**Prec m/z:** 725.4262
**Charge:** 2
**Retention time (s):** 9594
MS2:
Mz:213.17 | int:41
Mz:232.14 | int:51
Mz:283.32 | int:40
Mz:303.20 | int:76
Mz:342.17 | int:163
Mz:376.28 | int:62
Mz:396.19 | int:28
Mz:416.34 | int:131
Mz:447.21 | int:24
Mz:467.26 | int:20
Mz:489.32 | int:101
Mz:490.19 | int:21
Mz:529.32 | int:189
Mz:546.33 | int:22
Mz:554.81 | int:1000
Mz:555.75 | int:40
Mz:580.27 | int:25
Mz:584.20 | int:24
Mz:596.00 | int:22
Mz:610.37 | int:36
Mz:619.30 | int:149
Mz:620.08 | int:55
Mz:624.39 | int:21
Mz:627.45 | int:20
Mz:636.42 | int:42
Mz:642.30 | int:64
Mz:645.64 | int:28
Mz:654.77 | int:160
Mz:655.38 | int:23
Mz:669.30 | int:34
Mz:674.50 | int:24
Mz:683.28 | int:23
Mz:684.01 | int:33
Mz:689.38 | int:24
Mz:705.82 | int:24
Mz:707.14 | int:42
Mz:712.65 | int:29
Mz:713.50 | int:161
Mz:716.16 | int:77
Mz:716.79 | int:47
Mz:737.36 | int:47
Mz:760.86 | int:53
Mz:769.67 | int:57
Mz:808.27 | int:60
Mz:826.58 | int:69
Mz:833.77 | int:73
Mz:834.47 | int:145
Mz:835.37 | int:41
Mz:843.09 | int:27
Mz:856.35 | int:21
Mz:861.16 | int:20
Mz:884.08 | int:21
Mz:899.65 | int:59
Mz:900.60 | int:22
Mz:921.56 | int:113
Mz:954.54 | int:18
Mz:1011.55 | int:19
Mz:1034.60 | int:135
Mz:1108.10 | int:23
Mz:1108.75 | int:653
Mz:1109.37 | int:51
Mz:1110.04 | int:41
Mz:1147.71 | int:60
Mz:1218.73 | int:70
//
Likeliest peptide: [+42.0106]-VAEPGQIAIILAGR [99%]
Mods: acetylation on the N-terminus
Elemental formula: C65H112N18O19
Monoisotopic mass: 1448.8351 Da
Precursor mass error: +1.9 ppm
Protein: 60S ribosomal protein L6-B (PAPYR_9642, A0ABQ8UDH0)
Residues: 2-15
Organism: Paratrimastix pyriformis
Observed mass: 1448.838 Da
Fragment ions:
m/z 554.81: y11^2+
m/z 1108.75: y11
m/z 529.32: y5
m/z 342.17: b3
m/z 713.50: y7
m/z 654.77: y13^2+
m/z 619.30: y12^2+
m/z 1034.60: b10
m/z 416.34: y4
m/z 921.56: b9
m/z 303.20: y3
m/z 1218.73: b12
m/z 826.58: y8
m/z 1147.71: b11
m/z 232.14: y2
m/z 737.36: b7
m/z 213.17: b2
m/z 954.54: y9

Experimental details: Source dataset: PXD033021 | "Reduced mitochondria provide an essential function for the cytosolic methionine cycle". Biological source: Paratrimastix pyriformis. Recorded for this sample: material: cells; tmt channels: differential centrifugation subcellular fractions (LOPIT). Peptides were generated by digestion with trypsin. Setup: Orbitrap Fusion, CID. Low-resolution MS/MS; allow 0.5 m/z on fragment masses.